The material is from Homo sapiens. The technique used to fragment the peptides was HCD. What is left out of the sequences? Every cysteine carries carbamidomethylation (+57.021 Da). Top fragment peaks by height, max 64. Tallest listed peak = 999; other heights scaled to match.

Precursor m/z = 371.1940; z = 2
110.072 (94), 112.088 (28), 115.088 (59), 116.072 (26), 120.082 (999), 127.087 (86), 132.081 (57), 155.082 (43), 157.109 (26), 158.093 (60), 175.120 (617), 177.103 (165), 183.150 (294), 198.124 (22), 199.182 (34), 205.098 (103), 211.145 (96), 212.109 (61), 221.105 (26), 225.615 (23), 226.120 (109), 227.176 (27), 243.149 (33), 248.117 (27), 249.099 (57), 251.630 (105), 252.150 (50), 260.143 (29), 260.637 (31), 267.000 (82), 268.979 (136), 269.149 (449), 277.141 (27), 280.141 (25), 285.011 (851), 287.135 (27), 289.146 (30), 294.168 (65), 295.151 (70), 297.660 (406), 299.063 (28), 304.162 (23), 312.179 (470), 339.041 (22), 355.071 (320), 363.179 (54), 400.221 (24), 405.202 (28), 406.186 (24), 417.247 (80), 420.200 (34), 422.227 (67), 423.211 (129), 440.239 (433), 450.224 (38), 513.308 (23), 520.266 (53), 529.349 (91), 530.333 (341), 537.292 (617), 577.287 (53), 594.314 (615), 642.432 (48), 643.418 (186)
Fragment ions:
175.120: y1
312.179: y2
440.239: y3
537.292: y4
269.149: y4++
594.314: y5
297.660: y5++
205.098: b2
157.109: y1-H2O
158.093: y1-NH3
294.168: y2-H2O
295.151: y2-NH3
422.227: y3-H2O
423.211: y3-NH3
520.266: y4-NH3
260.637: y4-NH3++
577.287: y5-NH3
289.146: y5-NH3++
177.103: a2
127.087: GP-CO internal
155.082: GP internal
198.124: PQ-CO internal
226.120: PQ internal
363.179: PQH internal
420.200: GPQH internal
110.072: imm H
112.088: imm R-NH3
120.082: imm F
Putative IDs: {"FGPQHR": "near certain, 99%"}
Mods: none
Calculated mass: 740.3718 Da
Precursor mass error: +2.2 ppm
Backbone bonds with an ion: 5 of 5
From protein: Fermitin family homolog 3 (FERMT3, Q86UX7)
Location: 93-98
Organism: Homo sapiens
Stretches of unproven order: none